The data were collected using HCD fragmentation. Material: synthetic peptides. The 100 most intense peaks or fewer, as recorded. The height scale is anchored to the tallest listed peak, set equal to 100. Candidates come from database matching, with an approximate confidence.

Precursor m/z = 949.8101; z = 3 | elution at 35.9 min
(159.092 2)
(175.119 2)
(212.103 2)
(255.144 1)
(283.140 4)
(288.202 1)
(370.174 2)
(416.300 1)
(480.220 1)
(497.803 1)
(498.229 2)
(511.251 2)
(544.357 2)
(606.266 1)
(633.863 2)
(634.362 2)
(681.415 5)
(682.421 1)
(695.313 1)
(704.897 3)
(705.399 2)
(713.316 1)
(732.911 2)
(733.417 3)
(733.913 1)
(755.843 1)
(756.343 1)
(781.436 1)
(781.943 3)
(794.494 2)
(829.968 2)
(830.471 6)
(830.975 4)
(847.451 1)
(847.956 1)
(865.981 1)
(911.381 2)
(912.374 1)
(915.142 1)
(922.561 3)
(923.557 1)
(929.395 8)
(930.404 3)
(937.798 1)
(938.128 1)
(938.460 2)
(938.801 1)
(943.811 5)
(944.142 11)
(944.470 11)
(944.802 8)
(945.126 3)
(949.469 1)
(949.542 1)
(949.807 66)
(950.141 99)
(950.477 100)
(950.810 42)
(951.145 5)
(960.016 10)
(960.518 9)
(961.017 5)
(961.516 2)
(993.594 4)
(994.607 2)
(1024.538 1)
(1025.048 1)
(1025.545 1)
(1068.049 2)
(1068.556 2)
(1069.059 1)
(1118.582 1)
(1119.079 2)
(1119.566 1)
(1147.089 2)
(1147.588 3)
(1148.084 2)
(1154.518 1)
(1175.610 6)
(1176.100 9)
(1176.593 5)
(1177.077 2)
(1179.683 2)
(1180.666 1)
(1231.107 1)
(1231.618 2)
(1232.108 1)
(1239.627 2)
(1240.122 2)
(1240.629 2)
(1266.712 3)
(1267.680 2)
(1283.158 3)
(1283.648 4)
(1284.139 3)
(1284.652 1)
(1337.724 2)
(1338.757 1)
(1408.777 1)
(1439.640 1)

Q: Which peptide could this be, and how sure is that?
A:
1) PGGASQGGTSEPQGLDAASWAQIHQKLR	confident

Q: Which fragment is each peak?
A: 159.092 = immonium W; 175.119 = y1; 212.103 = b3; 255.144 = a4; 283.140 = b4; 288.202 = y2; 370.174 = b5; 416.300 = y3; 480.220 = b6-H2O; 498.229 = b6; 511.251 = int(PQGLD); 544.357 = y4; 633.863 = y10^2; 634.362 = y10^2 isotope; 681.415 = y5; 682.421 = y5 isotope; 695.313 = b9-H2O; 704.897 = y12^2; 705.399 = y12^2 isotope; 713.316 = b9; 794.494 = y6; 847.451 = y15^2; 847.956 = y15^2 isotope; 911.381 = b11-H2O; 922.561 = y7; 923.557 = y7 isotope; 929.395 = b11; 930.404 = b11 isotope; 943.811 = p-H2O^3; 944.142 = p-NH3^3; 944.470 = p-NH3^3 isotope; 944.802 = p-NH3^3 2nd isotope; 949.807 = p^3; 950.141 = p^3 isotope; 950.477 = p^3 2nd isotope; 950.810 = p^3 3rd isotope; 960.016 = y17^2; 960.518 = y17^2 isotope; 961.017 = y17^2 2nd isotope; 961.516 = y17^2 3rd isotope; 993.594 = y8; 1024.538 = y18^2; 1025.048 = y18^2 isotope; 1025.545 = y18^2 2nd isotope; 1068.049 = y19^2; 1068.556 = y19^2 isotope; 1069.059 = y19^2 2nd isotope; 1118.582 = y20^2; 1119.079 = y20^2 isotope; 1147.089 = y21^2; 1147.588 = y21^2 isotope; 1148.084 = y21^2 2nd isotope; 1154.518 = b13; 1175.610 = y22^2; 1179.683 = y9; 1231.107 = y23-NH3^2; 1231.618 = y23-NH3^2 isotope; 1239.627 = y23^2; 1240.122 = y23^2 isotope; 1240.629 = y23^2 2nd isotope; 1266.712 = y10; 1283.158 = y24^2; 1337.724 = y11; 1408.777 = y12; 1439.640 = b16

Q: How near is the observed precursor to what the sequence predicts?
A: The error is +0.9 ppm relative to the theoretical m/z of 949.8093.

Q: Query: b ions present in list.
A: b3, b4, b5, b6, b9, b11, b13 and b16.